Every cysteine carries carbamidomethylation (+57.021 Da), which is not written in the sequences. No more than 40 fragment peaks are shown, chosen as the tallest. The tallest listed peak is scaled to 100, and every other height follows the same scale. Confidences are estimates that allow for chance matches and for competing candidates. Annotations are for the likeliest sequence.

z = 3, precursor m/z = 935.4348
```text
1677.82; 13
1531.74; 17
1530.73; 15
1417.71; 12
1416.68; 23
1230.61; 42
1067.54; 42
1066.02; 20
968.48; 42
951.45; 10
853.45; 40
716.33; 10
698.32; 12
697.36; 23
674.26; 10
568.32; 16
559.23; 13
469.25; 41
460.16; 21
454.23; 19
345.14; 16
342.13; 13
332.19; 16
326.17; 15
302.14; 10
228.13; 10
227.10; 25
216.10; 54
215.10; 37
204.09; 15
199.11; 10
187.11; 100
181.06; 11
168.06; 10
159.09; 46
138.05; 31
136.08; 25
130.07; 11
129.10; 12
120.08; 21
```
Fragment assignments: {"332.19": "y3", "469.25": "y4", "568.32": "y5", "697.36": "y6", "853.45": "y8", "968.48": "y9", "1067.54": "y10", "1230.61": "y11", "1416.68": "y12", "1530.73": "y13", "1677.82": "y14", "1066.02": "y18^2", "215.10": "b2", "302.14": "b3", "559.23": "b5", "674.26": "b6", "129.10": "y1-H2O", "951.45": "y9-NH3", "187.11": "a2", "199.11": "int PE-CO", "216.10": "int SQ", "227.10": "int PE", "228.13": "int VQ", "326.17": "int PEV", "342.13": "int EDP", "345.14": "int SQE", "454.23": "int PEVQ", "460.16": "int SQED", "120.08": "F immonium", "136.08": "Y immonium", "159.09": "W immonium", "1531.74": "y13 13C"}
Likeliest peptide: DVSQEDPEVQFNWYVDGVEVHNAK (99%)
Mods: none
Formula: C124H178N32O43
Calculated mass: 2803.2726 Da
Share of listed intensity explained: 88%
Bonds covered: 15 of 23
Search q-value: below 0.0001
Protein match: Immunoglobulin heavy constant gamma 4 (IGHG4, P01861)
Organism: Homo sapiens
Peptide ends: one end was not made by the enzyme
Order taken from the database: D1-V2, Q4-E5, P7-Q10, G17-V18, N22-K24

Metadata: Species of origin: Homo sapiens. Sample conditions: material: L-PRF conditioned medium; extract: conditioned medium, 3 kDa ultrafiltration. The protein sample was treated with trypsin for digestion. Tandem mass spectra were obtained on LTQ Orbitrap Elite by means of HCD fragmentation.